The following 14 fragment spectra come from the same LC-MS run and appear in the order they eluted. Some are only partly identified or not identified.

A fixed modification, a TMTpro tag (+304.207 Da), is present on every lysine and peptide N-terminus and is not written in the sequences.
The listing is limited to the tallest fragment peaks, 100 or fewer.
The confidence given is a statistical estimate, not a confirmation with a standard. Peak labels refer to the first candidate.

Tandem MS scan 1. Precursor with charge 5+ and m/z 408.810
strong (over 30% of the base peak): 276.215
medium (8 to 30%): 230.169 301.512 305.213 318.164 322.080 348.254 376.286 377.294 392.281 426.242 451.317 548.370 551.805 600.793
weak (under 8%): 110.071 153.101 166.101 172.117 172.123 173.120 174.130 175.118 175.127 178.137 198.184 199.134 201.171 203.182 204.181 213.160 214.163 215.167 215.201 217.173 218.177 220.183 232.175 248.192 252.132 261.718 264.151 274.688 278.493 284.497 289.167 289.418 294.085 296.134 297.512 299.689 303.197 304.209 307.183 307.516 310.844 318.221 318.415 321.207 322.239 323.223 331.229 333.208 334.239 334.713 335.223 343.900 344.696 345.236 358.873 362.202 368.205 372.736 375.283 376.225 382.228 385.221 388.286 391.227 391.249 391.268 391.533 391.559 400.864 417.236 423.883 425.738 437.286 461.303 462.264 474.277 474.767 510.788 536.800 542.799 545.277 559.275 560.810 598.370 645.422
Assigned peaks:
y1: 451.317
y2: 548.370
y2(2+): 274.688
y3: 645.422
b2: 598.370
b2(2+): 299.689
b7(2+): 559.275
b5-H3PO4(2+): 426.242
b6-H3PO4(2+): 474.767
b8-H3PO4(2+): 600.793
immonium H: 110.071
cleaved tag: 305.213
Proposed peptide: HRPSS(ph)PAT(ph)PPPK
Chance of being right: 85%
Other contenders: HRPS(ph)SPAT(ph)PPPK - 15%
Positional isomers that this scan does not fully resolve.
Molecular formula: C72[13C]14H142N20[15N]4O28P2
Bond coverage: 5 of 11

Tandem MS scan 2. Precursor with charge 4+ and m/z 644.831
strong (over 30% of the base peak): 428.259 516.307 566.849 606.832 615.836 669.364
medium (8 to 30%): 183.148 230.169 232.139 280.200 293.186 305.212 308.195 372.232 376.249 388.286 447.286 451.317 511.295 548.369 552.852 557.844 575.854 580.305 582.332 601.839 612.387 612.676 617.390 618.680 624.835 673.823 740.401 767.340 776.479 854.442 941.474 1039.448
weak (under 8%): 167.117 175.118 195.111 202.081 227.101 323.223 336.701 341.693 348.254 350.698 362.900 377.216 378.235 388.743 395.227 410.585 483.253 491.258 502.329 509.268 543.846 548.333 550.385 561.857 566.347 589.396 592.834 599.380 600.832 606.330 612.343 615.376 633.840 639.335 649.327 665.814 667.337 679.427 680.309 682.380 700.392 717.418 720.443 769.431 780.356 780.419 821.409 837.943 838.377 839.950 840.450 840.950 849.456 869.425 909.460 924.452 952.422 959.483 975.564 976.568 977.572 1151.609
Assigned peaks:
y1: 175.118
y2: 232.139
y4: 428.259
y6: 680.309
y7: 767.340
y8: 838.377
y9: 952.422
y10: 1039.448
y13(2+): 673.823
b1: 376.249
b2: 447.286
b6(2+): 615.836
b9(2+): 769.431
y5-H3PO4: 511.295
y6-H3PO4: 582.332
y7-H3PO4: 669.364
y8-H3PO4: 740.401
y9-H3PO4: 854.442
y10-H3PO4: 941.474
y12-H3PO4: 1151.609
y13-H3PO4(2+): 624.835
b3-H3PO4: 516.307
b5-H3PO4: 700.392
b5-H2O: 780.356
b6-H3PO4(2+): 566.849
b6-H2O(2+): 606.832
b7-H3PO4(2+): 615.376
b9-H3PO4(2+): 720.443
a1: 348.254
int PP-CO: 167.117
int PP: 195.111
int SN: 202.081
int PPI: 308.195
int PPIS: 395.227
int PISNA: 483.253
int PPISN: 509.268
int PPISNA: 580.305
int PSK-H2O: 599.380
int PSK: 617.390
cleaved tag: 305.212
Proposed peptide: AAS(ph)PSKPPISNASAT(ph)PVGR
Chance of being right: 98%
Molecular formula: C93[13C]14H182N26[15N]4O38P2
Bond coverage: 11 of 18

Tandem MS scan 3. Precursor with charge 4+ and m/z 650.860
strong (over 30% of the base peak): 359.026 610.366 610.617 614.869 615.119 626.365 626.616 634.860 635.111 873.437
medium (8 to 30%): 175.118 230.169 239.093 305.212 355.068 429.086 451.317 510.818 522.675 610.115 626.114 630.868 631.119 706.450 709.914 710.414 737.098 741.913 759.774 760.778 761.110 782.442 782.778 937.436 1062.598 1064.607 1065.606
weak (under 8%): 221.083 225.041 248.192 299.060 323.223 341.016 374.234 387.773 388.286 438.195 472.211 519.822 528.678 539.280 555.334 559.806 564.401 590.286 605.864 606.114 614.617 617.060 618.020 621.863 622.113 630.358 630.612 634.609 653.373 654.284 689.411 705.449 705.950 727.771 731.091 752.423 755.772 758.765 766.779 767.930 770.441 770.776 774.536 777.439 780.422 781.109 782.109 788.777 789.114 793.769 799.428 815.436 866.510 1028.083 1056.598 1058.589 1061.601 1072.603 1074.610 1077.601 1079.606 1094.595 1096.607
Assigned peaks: nothing assigned
Proposed peptide: no confident match

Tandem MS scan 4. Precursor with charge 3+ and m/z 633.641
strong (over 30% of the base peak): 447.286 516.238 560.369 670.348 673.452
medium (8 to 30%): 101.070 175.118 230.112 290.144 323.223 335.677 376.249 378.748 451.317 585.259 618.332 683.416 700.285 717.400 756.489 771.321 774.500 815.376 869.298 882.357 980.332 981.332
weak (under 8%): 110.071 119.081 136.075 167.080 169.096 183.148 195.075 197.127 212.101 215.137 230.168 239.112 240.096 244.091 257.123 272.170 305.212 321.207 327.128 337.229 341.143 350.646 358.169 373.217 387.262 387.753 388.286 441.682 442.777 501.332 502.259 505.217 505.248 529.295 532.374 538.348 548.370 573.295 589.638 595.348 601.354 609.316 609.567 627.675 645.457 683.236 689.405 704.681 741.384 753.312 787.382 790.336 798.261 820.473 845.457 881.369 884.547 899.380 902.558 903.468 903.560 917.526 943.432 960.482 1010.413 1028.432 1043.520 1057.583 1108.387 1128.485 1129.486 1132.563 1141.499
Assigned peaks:
y1: 175.118
y2: 290.144
y4: 516.238
y5: 683.236
y6: 798.261
y7: 869.298
b1: 376.249
b2: 447.286
b3: 560.369
b4: 673.452
b5: 774.500
b6: 902.558
y5-H3PO4: 585.259
y6-H3PO4: 700.285
y6-H3PO4(2+): 350.646
y7-H3PO4: 771.321
y8-H3PO4: 899.380
y8-NH3: 980.332
y9-NH3: 1108.387
y10-H3PO4: 1128.485
b5-H2O: 756.489
b6-H2O: 884.547
a3: 532.374
a4: 645.457
int LT-H2O: 197.127
int TQ-H2O: 212.101
int LT: 215.137
int TQ: 230.112
int QQ: 257.123
int TQQ: 358.169
immonium Q: 101.070
cleaved tag: 305.212
b6 13C: 903.560
y8-NH3 13C: 981.332
Proposed peptide: AALLTQQADS(ph)PEDR
Chance of being right: 99%
Molecular formula: C70[13C]7H129N20[15N]2O31P
Bond coverage: 12 of 13

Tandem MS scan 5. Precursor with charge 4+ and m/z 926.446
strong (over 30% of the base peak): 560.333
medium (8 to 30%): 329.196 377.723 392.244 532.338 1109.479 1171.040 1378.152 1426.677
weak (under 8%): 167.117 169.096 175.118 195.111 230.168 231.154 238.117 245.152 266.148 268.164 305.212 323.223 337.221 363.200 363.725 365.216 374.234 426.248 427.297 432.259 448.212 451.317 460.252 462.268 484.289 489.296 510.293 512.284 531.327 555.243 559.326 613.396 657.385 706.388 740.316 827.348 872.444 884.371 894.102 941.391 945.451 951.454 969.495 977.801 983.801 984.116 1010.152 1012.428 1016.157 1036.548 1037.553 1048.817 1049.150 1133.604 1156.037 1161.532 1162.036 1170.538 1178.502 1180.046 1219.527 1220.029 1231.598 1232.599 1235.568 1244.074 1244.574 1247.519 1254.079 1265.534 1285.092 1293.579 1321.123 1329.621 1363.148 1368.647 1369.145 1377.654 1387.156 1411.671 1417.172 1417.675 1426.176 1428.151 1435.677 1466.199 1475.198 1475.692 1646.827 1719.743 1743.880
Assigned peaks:
y1: 175.118
y4: 448.212
y6: 740.316
y7: 827.348
y8: 884.371
y9: 941.391
y10: 1012.428
y11: 1109.479
y11(2+): 555.243
y24(2+): 1219.527
b1: 392.244
b2: 489.296
b3: 560.333
b4: 657.385
y12-H3PO4: 1178.502
y13-H3PO4: 1265.534
y24-H3PO4(2+): 1170.538
y25-H3PO4(2+): 1244.074
y28-H3PO4(2+): 1377.654
y29-H3PO4(2+): 1426.176
a3: 532.338
int PP-CO: 167.117
int PA: 169.096
int PP: 195.111
int PAP: 266.148
int PAV: 268.164
int PAPP: 363.200
int PPAV: 365.216
int PAPPP: 460.252
int PPPAV: 462.268
int PPAVF: 512.284
cleaved tag: 305.212
y24-H3PO4(2+) 13C: 1171.040
y24(2+) 13C: 1220.029
y25-H3PO4(2+) 13C: 1244.574
Proposed peptide: SPAPPPPAVFPAARPEPGEGLSS(ph)PAGGSYETGDR
Chance of being right: 90%
Other contenders: SPAPPPPAVFPAARPEPGEGLS(ph)SPAGGSYETGDR - 5%
Positional isomers that this scan does not fully resolve.
Molecular formula: C154[13C]7H246N41[15N]2O55P
Bond coverage: 13 of 33

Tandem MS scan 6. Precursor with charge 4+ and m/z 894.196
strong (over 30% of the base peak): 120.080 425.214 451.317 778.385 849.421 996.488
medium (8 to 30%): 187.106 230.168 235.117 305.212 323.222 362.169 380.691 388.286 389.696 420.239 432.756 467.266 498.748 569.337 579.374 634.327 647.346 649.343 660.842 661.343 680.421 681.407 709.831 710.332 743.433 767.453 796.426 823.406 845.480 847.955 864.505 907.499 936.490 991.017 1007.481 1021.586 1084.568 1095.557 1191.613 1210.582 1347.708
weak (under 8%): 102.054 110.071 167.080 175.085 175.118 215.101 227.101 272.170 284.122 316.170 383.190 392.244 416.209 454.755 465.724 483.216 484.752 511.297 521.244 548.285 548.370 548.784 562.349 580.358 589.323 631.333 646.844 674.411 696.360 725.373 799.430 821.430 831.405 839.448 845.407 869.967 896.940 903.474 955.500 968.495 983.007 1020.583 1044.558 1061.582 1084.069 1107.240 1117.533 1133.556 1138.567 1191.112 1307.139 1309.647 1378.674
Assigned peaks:
y1: 451.317
y2: 579.374
y3: 680.421
y4: 767.453
y5: 864.505
y5(2+): 432.756
y13(2+): 896.940
b1: 420.239
b3: 649.343
b4: 778.385
b5: 849.421
b6: 996.488
b7: 1095.557
b8: 1210.582
b9: 1309.647
y2-NH3: 562.349
y6-H3PO4(2+): 467.266
y7-H3PO4: 1061.582
y10-H3PO4: 1347.708
y12-H3PO4(2+): 799.430
y13-H3PO4(2+): 847.955
y15-H3PO4(2+): 955.500
y16-H3PO4(2+): 991.017
y18-H3PO4(2+): 1084.069
y20-H3PO4(2+): 1191.112
b3-H2O: 631.333
b5-H2O: 831.405
b10-H2O: 1378.674
a1: 392.244
a5: 821.430
a6: 968.495
int VS: 187.106
int VD: 215.101
int PH: 235.117
int FVD: 362.169
int PHLSAQ: 634.327
immonium E: 102.054
immonium H: 110.071
immonium F: 120.080
cleaved tag: 305.212
y18-H3PO4(2+) 13C: 1084.568
y20-H3PO4(2+) 13C: 1191.613
Proposed peptide: DQTEAFVDVSVASQPHLSAQQS(ph)PSTQK
Chance of being right: 90%
Molecular formula: C138[13C]14H244N37[15N]4O55P
Bond coverage: 14 of 26

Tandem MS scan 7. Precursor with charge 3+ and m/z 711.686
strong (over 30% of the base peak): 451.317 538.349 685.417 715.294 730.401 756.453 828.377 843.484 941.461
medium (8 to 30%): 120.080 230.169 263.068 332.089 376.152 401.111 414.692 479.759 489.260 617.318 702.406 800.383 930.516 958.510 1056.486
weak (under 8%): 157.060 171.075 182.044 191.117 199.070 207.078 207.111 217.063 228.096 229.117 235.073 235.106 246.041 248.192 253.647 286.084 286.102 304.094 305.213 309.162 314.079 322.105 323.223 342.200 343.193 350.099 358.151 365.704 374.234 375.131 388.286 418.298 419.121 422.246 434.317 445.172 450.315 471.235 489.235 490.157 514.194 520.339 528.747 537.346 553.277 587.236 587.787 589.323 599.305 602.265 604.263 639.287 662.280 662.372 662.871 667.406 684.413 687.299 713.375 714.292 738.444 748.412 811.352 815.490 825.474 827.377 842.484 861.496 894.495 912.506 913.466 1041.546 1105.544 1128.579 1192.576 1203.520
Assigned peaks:
y1: 451.317
y2: 538.349
y3: 685.417
y4: 756.453
y5: 843.484
y5(2+): 422.246
y6: 930.516
y8: 1192.576
b2: 587.236
b3: 715.294
b4: 828.377
b5: 941.461
b6: 1056.486
b7: 1203.520
y2-H2O: 520.339
y3-H2O: 667.406
y4-H2O: 738.444
y5-H2O: 825.474
y6-H2O: 912.506
y8-CH4SO: 1128.579
y8-H2O(2+): 587.787
b2-H3PO4: 489.260
b3-H3PO4: 617.318
b4-H3PO4: 730.401
b4-NH3: 811.352
b6-H3PO4: 958.510
b7-H3PO4: 1105.544
a3: 687.299
a4: 800.383
a5: 913.466
int M(ox)S-CO: 207.078
int FS-CO: 207.111
int M(ox)S-H2O: 217.063
int LD: 229.117
int M(ox)S: 235.073
int FS: 235.106
int DM(ox): 263.068
int M(ox)SS-H2O: 304.094
int M(ox)SS: 322.105
int DM(ox)S-H2O: 332.089
int LLD: 342.200
int DM(ox)S: 350.099
int LDM(ox): 376.152
int LLDM(ox): 489.235
immonium F: 120.080
cleaved tag: 305.213
Proposed peptide: S(ph)DQLLDM(ox)SSAFSK
Chance of being right: 99%
Molecular formula: C76[13C]14H148N17[15N]4O33PS
Bond coverage: 11 of 12

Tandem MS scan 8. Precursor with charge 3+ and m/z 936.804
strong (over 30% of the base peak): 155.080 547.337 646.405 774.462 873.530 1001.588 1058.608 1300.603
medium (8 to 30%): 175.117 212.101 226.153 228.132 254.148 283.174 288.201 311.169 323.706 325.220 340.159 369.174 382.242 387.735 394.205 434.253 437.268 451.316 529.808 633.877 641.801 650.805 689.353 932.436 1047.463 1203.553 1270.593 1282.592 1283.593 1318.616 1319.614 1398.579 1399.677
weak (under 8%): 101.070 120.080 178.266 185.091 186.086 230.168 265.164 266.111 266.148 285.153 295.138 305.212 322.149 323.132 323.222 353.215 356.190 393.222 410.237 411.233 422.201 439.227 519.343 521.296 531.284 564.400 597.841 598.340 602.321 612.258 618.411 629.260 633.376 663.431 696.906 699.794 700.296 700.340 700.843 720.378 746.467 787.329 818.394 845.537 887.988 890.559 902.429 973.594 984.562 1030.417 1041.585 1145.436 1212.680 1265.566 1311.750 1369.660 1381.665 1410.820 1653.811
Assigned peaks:
y1: 175.117
y2: 288.201
y5: 629.260
y6: 700.296
y7: 787.329
y9: 1030.417
y10: 1145.436
y13: 1398.579
y13(2+): 699.794
b1: 434.253
b2: 547.337
b3: 646.405
b4: 774.462
b5: 873.530
b6: 1001.588
b7: 1058.608
b9: 1212.680
b10: 1311.750
b11: 1410.820
y5-H3PO4: 531.284
y5-H3PO4(2+): 266.148
y6-H3PO4: 602.321
y7-H3PO4: 689.353
y8-H3PO4: 818.394
y9-H3PO4: 932.436
y10-H3PO4: 1047.463
y12-H3PO4: 1203.553
y13-H3PO4: 1300.603
y13-H3PO4(2+): 650.805
y14-H3PO4: 1399.677
y14-H3PO4(2+): 700.340
b6-NH3: 984.562
b7-NH3: 1041.585
a2: 519.343
a3: 618.411
a4: 746.467
a5: 845.537
a6: 973.594
int GP: 155.080
int QG: 186.086
int GPG: 212.101
int VQ: 228.132
int PGV: 254.148
int VQG: 285.153
int GPGV: 311.169
int QGPG: 340.159
int PGVV: 353.215
int QVQ: 356.190
int PGVD: 369.174
int PGVDNE: 612.258
immonium Q: 101.070
cleaved tag: 305.212
y14-H3PO4(2+) 13C: 700.843
Proposed peptide: ELVQVQGPGVVPGVDNESASSS(ph)IR
Chance of being right: 35%
Other contenders: ELVQVQGPGVVPGVDNESAS(ph)SSIR - 35%; ELVQVQGPGVVPGVDNESASS(ph)SIR - 25%
Positional isomers that this scan does not fully resolve.

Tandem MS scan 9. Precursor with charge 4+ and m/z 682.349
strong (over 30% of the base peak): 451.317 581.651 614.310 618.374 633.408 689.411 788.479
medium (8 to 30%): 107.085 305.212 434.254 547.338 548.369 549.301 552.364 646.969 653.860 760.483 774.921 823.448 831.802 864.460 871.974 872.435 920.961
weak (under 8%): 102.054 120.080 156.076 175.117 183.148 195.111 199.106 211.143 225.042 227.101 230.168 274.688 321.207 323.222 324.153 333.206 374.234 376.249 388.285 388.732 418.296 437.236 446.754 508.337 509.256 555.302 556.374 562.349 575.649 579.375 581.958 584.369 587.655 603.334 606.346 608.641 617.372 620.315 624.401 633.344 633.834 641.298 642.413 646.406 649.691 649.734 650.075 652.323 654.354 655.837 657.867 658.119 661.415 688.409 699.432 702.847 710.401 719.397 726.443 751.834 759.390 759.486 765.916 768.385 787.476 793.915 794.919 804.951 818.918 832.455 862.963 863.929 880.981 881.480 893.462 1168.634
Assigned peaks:
y1: 451.317
y2: 579.375
y3: 726.443
y9(2+): 751.834
y13(3+): 646.969
b1: 434.254
b2: 547.338
b3: 618.374
b4: 689.411
b5: 788.479
y2-NH3: 562.349
y8-H3PO4(2+): 652.323
y9-H3PO4(2+): 702.847
y10-H3PO4(2+): 759.390
y12-H3PO4(2+): 872.435
y13-H3PO4(2+): 920.961
a4: 661.415
a5: 760.483
int PPE: 324.153
int PPEL: 437.236
immonium E: 102.054
immonium F: 120.080
cleaved tag: 305.212
Proposed peptide: ELAAVPPELTGS(ph)RQS(ph)FQK
Chance of being right: 90%
Molecular formula: C102[13C]14H192N26[15N]4O40P2
Bond coverage: 9 of 17

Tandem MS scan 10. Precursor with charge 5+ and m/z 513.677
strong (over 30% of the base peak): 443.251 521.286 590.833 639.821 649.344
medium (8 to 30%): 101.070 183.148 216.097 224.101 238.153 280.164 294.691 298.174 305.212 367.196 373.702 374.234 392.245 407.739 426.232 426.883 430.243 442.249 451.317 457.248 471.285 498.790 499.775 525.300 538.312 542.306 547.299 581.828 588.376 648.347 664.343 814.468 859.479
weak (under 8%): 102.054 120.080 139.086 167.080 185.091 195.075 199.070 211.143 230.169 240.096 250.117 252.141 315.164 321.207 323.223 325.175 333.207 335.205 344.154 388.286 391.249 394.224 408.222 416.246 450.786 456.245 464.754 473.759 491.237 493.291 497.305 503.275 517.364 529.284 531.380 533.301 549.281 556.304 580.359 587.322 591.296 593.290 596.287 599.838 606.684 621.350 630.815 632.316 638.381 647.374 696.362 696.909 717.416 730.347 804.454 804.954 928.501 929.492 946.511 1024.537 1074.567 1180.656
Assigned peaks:
y1: 451.317
y2: 588.376
y2(2+): 294.691
y3: 717.416
y4: 814.468
y4(2+): 407.739
y5(2+): 491.237
y7(2+): 591.296
y8(2+): 639.821
y8(3+): 426.883
y9(2+): 696.362
b1: 392.245
b2: 521.286
b3: 649.344
b5: 859.479
b6: 946.511
b7: 1074.567
y5-H3PO4(2+): 442.249
y6-H3PO4(2+): 498.790
y7-H3PO4(2+): 542.306
y8-H3PO4: 1180.656
y8-H3PO4(2+): 590.833
y8-H2O(2+): 630.815
y9-H3PO4(2+): 647.374
y10-H3PO4(2+): 696.909
y12-H3PO4(2+): 804.454
b2-H2O: 503.275
b3-NH3: 632.316
b6-H2O: 928.501
b6-NH3: 929.492
a2: 493.291
a3: 621.350
int PS-H2O: 167.080
int PL-CO: 183.148
int PS: 185.091
int PL: 211.143
int SQ: 216.097
int PLS-H2O: 280.164
int PLS: 298.174
int SQV: 315.164
int QPLS: 426.232
int PLSQV: 525.300
int PLSQVL: 638.381
immonium Q: 101.070
immonium E: 102.054
cleaved tag: 305.212
y12-H3PO4(2+) 13C: 804.954
Proposed peptide: SEQPLSQVLPSLS(ph)PEHK
Chance of being right: 99%
Molecular formula: C98[13C]14H185N24[15N]4O37P
Bond coverage: 14 of 16

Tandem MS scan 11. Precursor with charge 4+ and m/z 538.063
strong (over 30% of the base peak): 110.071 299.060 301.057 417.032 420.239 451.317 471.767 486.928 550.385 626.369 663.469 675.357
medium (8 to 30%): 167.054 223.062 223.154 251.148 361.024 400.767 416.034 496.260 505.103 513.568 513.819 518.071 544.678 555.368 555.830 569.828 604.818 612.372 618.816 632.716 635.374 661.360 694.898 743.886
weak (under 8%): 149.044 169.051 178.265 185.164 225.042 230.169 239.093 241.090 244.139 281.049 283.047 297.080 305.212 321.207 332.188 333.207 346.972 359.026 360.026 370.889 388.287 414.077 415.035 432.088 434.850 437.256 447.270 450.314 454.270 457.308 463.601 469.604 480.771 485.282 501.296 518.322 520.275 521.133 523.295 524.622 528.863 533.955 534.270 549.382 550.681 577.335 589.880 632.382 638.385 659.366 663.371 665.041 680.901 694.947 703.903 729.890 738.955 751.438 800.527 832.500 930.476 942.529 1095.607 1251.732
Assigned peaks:
y1: 451.317
y2: 550.385
y3: 663.469
y4: 800.527
y4(2+): 400.767
y5(2+): 457.308
y7(2+): 555.368
y12(3+): 577.335
b1: 420.239
b3: 663.371
b3(2+): 332.188
b5(2+): 437.256
b8(2+): 618.816
b9(2+): 675.357
b10(2+): 743.886
b10(3+): 496.260
b11(3+): 533.955
y8-H3PO4(2+): 589.880
y10-H3PO4(2+): 694.947
b6-H3PO4: 942.529
b6-H3PO4(2+): 471.767
b8-H3PO4(2+): 569.828
b9-H3PO4: 1251.732
b9-H3PO4(2+): 626.369
b10-H3PO4(2+): 694.898
b11-H3PO4(2+): 751.438
a3: 635.374
precursor-H3PO4(4+): 513.568
int LH-CO: 223.154
int SR: 244.139
int LH: 251.148
int PVLH: 447.270
immonium H: 110.071
cleaved tag: 305.212
precursor-H3PO4(4+) 13C: 513.819
Proposed peptide: DSRPLS(ph)PVLHLVK
Chance of being right: 99%
Molecular formula: C82[13C]14H164N21[15N]4O27P
Bond coverage: 9 of 12

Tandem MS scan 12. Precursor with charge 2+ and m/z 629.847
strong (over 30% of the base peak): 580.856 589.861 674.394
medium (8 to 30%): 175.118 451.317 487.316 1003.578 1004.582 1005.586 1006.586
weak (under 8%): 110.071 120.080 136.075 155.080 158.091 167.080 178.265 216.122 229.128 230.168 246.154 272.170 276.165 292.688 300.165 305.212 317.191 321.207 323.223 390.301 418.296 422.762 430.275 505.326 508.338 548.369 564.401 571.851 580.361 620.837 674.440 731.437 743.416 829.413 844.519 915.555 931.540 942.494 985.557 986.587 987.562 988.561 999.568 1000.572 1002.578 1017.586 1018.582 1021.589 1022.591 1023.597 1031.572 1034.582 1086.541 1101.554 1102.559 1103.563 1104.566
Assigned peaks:
y1: 175.118
y2: 246.154
y3: 317.191
y4: 430.275
y6: 674.394
b1: 418.296
b4: 829.413
b5: 942.494
y1-NH3: 158.091
y2-NH3: 229.128
y3-NH3: 300.165
y7-H3PO4: 743.416
b2-H3PO4: 487.316
b4-H3PO4: 731.437
b5-H3PO4: 844.519
b6-H3PO4: 915.555
b7-H3PO4: 986.587
a1: 390.301
precursor-H3PO4(2+): 580.856
precursor-H2O(2+): 620.837
immonium F: 120.080
cleaved tag: 305.212
Proposed peptide: LS(ph)PFLAAR
Chance of being right: 99%
Molecular formula: C49[13C]7H93N12[15N]2O16P
Bond coverage: 6 of 7

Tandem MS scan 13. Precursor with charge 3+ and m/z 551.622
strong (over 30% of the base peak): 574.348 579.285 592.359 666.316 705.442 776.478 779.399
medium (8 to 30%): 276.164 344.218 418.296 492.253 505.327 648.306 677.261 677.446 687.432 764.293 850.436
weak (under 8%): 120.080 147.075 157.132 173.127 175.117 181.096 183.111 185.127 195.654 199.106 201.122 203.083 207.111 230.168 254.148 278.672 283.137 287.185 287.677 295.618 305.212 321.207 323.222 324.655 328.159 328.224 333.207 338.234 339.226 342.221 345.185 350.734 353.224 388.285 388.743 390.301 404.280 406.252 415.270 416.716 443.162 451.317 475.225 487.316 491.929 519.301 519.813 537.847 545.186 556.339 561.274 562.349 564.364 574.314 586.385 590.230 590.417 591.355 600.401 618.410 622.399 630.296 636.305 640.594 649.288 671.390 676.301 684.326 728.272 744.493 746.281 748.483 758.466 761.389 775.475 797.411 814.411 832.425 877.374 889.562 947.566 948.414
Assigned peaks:
y1: 175.117
y2: 276.164
y3: 443.162
y4: 590.230
y4(2+): 295.618
y5: 677.261
y6: 764.293
y7: 877.374
y8: 948.414
b1: 418.296
b2: 505.327
b3: 592.359
b4: 705.442
b5: 776.478
b6: 889.562
y3-H3PO4: 345.185
y4-H3PO4: 492.253
y5-H3PO4: 579.285
y6-H3PO4: 666.316
y6-H2O: 746.281
y7-H3PO4: 779.399
y8-H3PO4: 850.436
b2-H2O: 487.316
b3-H2O: 574.348
b4-H2O: 687.432
b5-H2O: 758.466
a1: 390.301
a3: 564.364
a4: 677.446
a5: 748.483
int LA-CO: 157.132
int SL-CO: 173.127
int SL-H2O: 183.111
int LA: 185.127
int SL: 201.122
immonium F: 120.080
cleaved tag: 305.212
Proposed peptide: LSSLALSSFS(ph)TR
Chance of being right: 95%
Molecular formula: C63[13C]7H119N16[15N]2O25P
Bond coverage: 11 of 11

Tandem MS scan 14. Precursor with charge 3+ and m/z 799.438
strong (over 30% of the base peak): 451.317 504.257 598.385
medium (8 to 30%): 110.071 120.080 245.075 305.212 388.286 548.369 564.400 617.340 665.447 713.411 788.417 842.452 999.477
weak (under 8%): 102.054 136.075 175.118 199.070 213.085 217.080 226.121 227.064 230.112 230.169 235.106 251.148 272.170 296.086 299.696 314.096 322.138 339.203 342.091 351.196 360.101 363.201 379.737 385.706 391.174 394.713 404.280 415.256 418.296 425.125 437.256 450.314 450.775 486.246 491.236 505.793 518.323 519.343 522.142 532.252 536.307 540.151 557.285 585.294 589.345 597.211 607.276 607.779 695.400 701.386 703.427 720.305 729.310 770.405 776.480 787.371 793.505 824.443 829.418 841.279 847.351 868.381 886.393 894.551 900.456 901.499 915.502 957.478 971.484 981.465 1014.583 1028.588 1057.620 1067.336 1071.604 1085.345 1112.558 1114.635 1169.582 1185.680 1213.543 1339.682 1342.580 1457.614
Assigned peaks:
y1: 451.317
y2: 564.400
y3: 665.447
y4: 793.505
y5: 894.551
y6: 1057.620
y7: 1114.635
b1: 404.280
b2: 518.323
b5: 886.393
b6: 999.477
b7: 1112.558
b8: 1169.582
b10: 1339.682
y4-NH3: 776.480
b4-H3PO4: 701.386
b5-H3PO4: 788.417
b5-H2O: 868.381
b6-H3PO4: 901.499
b6-H2O: 981.465
b7-H3PO4: 1014.583
b8-H3PO4: 1071.604
a6: 971.484
int GYT: 322.138
immonium Y: 136.075
cleaved tag: 305.212
Proposed peptide: VNNS(ph)SLIGLGYTQTLK
Chance of being right: 98%
Molecular formula: C91[13C]14H177N22[15N]4O34P
Bond coverage: 13 of 15

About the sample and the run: TMT-labelled peptides enriched for phosphopeptides (pS/pT/pY), fractionated, analysed by LC-MS with a 180 min gradient. Cleaved with trypsin. Fragmentation was carried out by HCD.